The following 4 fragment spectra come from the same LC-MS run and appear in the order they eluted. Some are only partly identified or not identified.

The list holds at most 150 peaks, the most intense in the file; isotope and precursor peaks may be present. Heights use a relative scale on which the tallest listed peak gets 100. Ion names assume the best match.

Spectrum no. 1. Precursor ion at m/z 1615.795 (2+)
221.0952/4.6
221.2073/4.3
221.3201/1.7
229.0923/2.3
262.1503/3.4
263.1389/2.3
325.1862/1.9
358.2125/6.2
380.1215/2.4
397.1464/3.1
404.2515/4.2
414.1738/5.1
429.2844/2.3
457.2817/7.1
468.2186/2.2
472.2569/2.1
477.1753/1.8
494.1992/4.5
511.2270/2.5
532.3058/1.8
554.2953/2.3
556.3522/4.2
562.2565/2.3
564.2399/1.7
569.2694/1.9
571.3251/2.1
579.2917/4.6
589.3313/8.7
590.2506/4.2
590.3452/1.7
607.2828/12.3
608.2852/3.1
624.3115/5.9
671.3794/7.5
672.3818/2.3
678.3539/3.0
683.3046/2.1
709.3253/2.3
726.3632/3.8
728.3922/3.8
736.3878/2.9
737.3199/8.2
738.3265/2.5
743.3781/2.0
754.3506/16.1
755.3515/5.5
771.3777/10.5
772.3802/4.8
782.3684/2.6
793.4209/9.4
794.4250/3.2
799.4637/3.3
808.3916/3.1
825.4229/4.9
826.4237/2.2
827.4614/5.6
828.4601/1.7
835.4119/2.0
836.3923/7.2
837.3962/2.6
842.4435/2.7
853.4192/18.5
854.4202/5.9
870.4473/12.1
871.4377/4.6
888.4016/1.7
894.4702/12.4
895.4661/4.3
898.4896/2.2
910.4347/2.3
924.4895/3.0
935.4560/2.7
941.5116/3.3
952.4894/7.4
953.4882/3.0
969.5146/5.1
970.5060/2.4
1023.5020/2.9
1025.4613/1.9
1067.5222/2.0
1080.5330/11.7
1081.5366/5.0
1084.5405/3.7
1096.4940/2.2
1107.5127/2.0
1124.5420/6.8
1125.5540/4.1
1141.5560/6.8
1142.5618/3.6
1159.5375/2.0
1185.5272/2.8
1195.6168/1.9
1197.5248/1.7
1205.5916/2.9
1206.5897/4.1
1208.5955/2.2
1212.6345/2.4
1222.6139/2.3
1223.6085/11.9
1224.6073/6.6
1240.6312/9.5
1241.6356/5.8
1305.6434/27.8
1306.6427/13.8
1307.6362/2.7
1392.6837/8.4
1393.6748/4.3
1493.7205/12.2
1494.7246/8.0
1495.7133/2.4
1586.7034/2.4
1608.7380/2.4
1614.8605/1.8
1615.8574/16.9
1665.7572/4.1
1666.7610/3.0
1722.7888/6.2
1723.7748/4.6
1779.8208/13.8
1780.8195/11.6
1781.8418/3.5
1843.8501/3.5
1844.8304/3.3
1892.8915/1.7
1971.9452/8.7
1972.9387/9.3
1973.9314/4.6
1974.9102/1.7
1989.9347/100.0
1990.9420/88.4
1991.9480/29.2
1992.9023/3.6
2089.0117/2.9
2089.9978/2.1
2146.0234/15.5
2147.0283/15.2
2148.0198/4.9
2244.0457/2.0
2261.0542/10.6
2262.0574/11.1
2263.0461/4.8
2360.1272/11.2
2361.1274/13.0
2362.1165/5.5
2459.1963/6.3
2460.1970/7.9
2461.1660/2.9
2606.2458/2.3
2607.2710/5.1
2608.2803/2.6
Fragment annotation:
  404.25 y4
  532.31 y5 +Q
  589.33 y6 +G
  736.39 y7 +F
  793.42 y8 +G
  894.47 y9 +T
  1023.50 y10 +E
  1080.53 y11 +G
  1208.60 y12 +Q
  1305.64 y13 +P
  1392.68 y14 +S
  1493.72 y15 +T
  1608.74 y16 +D
  1665.76 y17 +G
  1722.79 y18 +G
  1779.82 y19 +G
  1892.89 y20 +L
  1989.93 y21 +P
  2089.01 y22 +V
  2146.02 y23 +G
  2261.05 y24 +D
  2360.13 y25 +V
  2459.20 y26 +V
  2606.25 y27 +F
  414.17 b4
  511.23 b5 +P
  624.31 b6 +L
  771.38 b7 +F
  870.45 b8 +V
  969.51 b9 +V
  1084.54 b10 +D
  1141.56 b11 +G
  1240.63 b12 +V
  571.33 y6-H2O
  1971.95 y21-H2O
  2244.05 y24-NH3
  397.15 b4-NH3
  494.20 b5-NH3
  607.28 b6-NH3
  754.35 b7-NH3
  853.42 b8-NH3
  952.49 b9-NH3
  1067.52 b10-NH3
  1124.54 b11-NH3
  1222.61 b12-H2O
  1223.61 b12-NH3
  743.38 a7
  1212.63 a12
  229.09 int. NN
  325.19 int. NPL
  358.21 int. PLF
  457.28 int. PLFV
  472.26 int. NPLF
  556.35 int. PLFVV
  671.38 int. PLFVVD
  608.29 b6-NH3 isotope
  672.38 int. PLFVVD isotope
  755.35 b7-NH3 isotope
  772.38 b7 isotope
  794.43 y8 isotope
  854.42 b8-NH3 isotope
  895.47 y9 isotope
  953.49 b9-NH3 isotope
  1081.54 y11 isotope
  1125.55 b11-NH3 isotope
  1142.56 b11 isotope
  1224.61 b12-NH3 isotope
  1241.64 b12 isotope
  1306.64 y13 isotope
  1307.64 y13 2nd isotope
  1494.72 y15 isotope
  1666.76 y17 isotope
  1780.82 y19 isotope
  1972.94 y21-H2O isotope
  1973.93 y21-H2O 2nd isotope
  1990.94 y21 isotope
  1991.95 y21 2nd isotope
  2090.00 y22 isotope
  2147.03 y23 isotope
  2148.02 y23 2nd isotope
  2262.06 y24 isotope
  2263.05 y24 2nd isotope
  2361.13 y25 isotope
  2362.12 y25 2nd isotope
  2460.20 y26 isotope
  2607.27 y27 isotope
  2608.28 y27 2nd isotope
Sequence: ANNNPLFVVDGVPLGGGDTSPQGETGFGQSAVK isolated at M+1 98%
Share of listed intensity explained: 79%
Order not fixed by the main ion series: A1-N4, S30-K33

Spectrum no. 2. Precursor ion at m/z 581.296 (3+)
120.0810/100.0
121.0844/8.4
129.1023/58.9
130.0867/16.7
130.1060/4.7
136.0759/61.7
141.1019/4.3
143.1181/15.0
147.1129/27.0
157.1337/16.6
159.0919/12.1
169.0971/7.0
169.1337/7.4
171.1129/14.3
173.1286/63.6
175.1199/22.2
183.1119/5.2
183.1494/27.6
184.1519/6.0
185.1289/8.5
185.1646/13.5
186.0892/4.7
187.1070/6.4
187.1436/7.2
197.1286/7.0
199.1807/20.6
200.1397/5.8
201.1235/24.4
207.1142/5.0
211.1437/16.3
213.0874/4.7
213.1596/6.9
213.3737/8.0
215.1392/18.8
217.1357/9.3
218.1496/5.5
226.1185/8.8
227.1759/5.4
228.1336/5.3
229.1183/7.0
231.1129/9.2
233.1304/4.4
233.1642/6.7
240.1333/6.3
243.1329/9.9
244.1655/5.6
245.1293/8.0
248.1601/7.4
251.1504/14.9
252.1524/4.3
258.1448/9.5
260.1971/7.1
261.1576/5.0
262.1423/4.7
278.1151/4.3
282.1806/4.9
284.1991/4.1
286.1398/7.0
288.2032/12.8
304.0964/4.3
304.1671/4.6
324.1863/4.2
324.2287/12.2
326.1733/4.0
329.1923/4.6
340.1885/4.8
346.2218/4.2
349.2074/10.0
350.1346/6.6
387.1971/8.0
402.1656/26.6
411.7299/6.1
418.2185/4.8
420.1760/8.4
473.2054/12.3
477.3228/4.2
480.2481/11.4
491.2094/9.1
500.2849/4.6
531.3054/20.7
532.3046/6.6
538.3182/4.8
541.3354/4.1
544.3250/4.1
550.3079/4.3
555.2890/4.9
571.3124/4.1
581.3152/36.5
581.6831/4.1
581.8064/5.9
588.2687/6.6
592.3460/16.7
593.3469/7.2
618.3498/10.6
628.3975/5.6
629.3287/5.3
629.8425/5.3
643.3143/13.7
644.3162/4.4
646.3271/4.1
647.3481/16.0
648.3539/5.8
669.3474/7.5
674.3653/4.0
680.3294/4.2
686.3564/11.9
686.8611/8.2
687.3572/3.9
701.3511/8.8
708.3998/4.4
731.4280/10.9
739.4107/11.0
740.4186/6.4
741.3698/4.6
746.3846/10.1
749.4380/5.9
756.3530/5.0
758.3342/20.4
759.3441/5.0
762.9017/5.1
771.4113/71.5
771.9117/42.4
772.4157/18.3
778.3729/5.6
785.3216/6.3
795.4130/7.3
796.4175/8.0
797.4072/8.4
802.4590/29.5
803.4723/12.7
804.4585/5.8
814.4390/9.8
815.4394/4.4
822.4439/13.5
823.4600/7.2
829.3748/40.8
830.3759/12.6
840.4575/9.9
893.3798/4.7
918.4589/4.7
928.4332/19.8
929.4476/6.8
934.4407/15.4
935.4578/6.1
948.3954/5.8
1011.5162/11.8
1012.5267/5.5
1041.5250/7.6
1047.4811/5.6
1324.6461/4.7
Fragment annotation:
  147.11 y1 +K
  248.16 y2 +T
  349.21 y3 +T
  480.25 y4 +M
  643.31 y5 +Y
  758.33 y6 +D
  829.37 y7 +A
  928.43 y8 +V
  1041.53 y9 +L
  420.18 b3 +E(+14.02)FE
  491.21 b4 +A
  588.27 b5 +P
  701.35 b6 +I
  814.44 b7 +L
  129.10 y1-H2O
  130.09 y1-NH3
  402.17 b3-H2O
  473.21 b4-H2O
  796.42 b7-H2O
  282.18 int. API
  284.20 int. LVA
  286.14 int. VAD
  324.23 int. PIL
  350.13 int. ADY
  120.08 imm(F)
  136.08 imm(Y)
  121.08 imm(F) isotope
  130.11 y1-H2O isotope
  644.32 y5 isotope
  759.34 y6 isotope
  815.44 b7 isotope
  830.38 y7 isotope
Sequence: E(+14.02)FEAPILVADYMTTK 45%; else EFE(+14.02)APILVADYMTTK 45%
Positional isomers that this scan does not fully resolve.

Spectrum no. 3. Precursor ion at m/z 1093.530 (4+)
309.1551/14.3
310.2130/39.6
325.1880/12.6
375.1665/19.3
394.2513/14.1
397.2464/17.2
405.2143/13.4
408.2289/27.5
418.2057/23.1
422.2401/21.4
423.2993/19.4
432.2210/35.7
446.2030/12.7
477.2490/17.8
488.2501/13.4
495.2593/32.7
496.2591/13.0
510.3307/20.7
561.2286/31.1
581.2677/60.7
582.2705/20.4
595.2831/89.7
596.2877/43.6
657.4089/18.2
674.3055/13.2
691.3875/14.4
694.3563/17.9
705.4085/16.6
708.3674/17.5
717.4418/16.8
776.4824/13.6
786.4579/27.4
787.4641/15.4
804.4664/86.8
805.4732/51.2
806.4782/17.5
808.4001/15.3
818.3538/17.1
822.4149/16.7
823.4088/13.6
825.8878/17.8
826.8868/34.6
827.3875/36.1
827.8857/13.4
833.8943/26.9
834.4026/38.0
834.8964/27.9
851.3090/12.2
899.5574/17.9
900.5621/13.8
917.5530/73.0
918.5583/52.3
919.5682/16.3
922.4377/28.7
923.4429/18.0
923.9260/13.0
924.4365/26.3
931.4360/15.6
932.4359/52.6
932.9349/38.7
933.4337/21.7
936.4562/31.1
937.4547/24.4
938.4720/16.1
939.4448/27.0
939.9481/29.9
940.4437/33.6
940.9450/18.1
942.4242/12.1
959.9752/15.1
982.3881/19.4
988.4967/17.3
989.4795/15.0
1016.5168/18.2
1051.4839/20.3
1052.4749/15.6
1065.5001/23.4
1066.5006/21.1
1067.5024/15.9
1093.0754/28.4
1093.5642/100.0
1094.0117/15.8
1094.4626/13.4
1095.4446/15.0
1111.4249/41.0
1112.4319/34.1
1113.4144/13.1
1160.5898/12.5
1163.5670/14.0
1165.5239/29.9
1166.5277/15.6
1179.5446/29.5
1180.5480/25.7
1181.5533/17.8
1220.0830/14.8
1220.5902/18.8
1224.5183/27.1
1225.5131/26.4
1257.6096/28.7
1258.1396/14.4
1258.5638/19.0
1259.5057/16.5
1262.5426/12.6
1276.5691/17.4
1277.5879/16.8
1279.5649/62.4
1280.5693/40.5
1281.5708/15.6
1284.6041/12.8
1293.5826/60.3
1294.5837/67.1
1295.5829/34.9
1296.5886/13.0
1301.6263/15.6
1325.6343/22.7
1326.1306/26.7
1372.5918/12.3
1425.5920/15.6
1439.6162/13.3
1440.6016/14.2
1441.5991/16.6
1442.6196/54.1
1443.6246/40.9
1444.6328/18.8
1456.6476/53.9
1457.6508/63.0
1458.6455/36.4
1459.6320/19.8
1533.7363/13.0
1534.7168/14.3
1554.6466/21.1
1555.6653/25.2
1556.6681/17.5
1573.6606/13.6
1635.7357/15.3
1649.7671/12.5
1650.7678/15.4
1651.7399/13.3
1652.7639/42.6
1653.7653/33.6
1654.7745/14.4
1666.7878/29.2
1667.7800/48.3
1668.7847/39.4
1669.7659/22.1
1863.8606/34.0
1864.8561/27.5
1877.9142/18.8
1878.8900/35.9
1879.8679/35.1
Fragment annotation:
  418.21 y3 +ENR
  581.27 y4 +Y
  694.36 y5 +I
  808.40 y6 +N
  922.44 y7 +N
  408.23 b3 +FFL
  495.26 b4 +S
  705.41 b6 +PL
  1279.56 y10-H2O
  1442.62 y11-H2O
  1652.76 y13-H2O
  826.89 y13-H2O++
  1863.86 y15-H2O
  932.44 y15-H2O++
  989.48 y16-NH3++
  1163.57 y20-NH3++
  477.25 b4-H2O
  309.16 int. PNP
  325.19 int. PLN
  375.17 int. PYN
  422.24 int. LPNP
  446.20 int. PYNA
  488.25 int. NLPY
  561.23 int. PYNAD
  496.26 b4 isotope
  582.27 y4 isotope
  827.39 y13-H2O++ isotope
  827.89 y13-H2O++ 2nd isotope
  923.44 y7 isotope
  932.93 y15-H2O++ isotope
  933.43 y15-H2O++ 2nd isotope
  1280.57 y10-H2O isotope
  1281.57 y10-H2O 2nd isotope
  1443.62 y11-H2O isotope
  1444.63 y11-H2O 2nd isotope
  1653.77 y13-H2O isotope
  1654.77 y13-H2O 2nd isotope
  1864.86 y15-H2O isotope
Sequence: FFLSPLNLPYNADGSYNLFGGSLPNPLYLM(+15.99)DNNIYENR isolated at M+2 45%

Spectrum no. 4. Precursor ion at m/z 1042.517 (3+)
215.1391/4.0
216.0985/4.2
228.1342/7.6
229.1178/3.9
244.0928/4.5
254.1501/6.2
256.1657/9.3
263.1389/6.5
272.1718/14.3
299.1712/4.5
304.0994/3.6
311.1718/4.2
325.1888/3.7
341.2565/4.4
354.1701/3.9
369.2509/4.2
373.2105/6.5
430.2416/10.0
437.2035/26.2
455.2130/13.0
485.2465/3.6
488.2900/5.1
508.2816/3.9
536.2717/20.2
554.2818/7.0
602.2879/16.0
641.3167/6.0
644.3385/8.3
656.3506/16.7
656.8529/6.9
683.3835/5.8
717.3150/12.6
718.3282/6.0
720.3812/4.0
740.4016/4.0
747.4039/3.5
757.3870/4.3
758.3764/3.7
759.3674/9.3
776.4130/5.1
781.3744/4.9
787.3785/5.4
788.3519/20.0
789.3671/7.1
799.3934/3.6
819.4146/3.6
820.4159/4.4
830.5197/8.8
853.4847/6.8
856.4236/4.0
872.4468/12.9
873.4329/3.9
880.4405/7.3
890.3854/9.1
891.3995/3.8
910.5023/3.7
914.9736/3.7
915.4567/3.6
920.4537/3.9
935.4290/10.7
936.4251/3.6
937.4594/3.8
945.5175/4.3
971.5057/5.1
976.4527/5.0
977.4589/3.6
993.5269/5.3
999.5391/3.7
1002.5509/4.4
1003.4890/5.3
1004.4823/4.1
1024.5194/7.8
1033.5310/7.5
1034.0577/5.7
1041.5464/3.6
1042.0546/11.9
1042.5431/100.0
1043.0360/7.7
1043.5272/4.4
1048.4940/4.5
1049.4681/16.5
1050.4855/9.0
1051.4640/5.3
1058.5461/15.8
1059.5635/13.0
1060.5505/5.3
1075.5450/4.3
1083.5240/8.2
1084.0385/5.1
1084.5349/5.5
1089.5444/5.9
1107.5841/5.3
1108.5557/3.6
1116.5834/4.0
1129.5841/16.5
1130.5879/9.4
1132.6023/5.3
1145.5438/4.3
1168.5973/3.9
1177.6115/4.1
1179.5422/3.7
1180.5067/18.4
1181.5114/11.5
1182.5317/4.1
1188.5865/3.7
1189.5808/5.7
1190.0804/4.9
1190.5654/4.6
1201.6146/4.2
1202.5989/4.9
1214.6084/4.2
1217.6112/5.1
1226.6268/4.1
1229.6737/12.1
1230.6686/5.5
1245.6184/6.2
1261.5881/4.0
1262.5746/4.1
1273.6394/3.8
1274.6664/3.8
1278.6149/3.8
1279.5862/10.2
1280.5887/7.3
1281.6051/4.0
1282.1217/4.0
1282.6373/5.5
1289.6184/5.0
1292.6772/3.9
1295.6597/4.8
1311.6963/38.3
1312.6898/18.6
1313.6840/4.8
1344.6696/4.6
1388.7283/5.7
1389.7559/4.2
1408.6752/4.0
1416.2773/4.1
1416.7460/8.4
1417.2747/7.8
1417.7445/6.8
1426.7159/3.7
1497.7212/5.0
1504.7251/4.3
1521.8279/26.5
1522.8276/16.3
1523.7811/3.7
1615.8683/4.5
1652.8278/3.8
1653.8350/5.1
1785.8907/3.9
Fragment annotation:
  272.17 y2 +PR
  430.24 y4 +GT
  602.29 y6 +GD
  717.32 y7 +N(+0.98)
  788.35 y8 +A
  935.43 y9 +F
  1049.47 y10 +N
  256.17 b3 +VGV
  369.25 b4 +I
  683.38 b7 +WGA
  740.40 b8 +G
  853.48 b9 +I
  910.50 b10 +G
  1292.68 b14-H2O
  341.26 a4
  936.43 y9 isotope
Sequence: VGVIWGAGIGGLETFQNEVM(+15.99)NFAN(+0.98)GDGTPR isolated at M+2 85%
Share of listed intensity explained: 13%
Order not fixed by the main ion series: V1-V3, W5-A7, G11-M20, G25-D26, G27-T28, P29-R30

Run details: The origin of the sample is Maribacter sp. MAR_2009_72. Recorded for this sample: strain: MAR_2009_72 (DSM 29384); material: cells; medium: HaHa_100V with 0.3 g/L casamino acids; treatment: galactose; dose: 2 g/L; time: harvest at OD600 0.25. Proteins were subjected to digestion with trypsin. These are HCD spectra acquired on Q Exactive HF.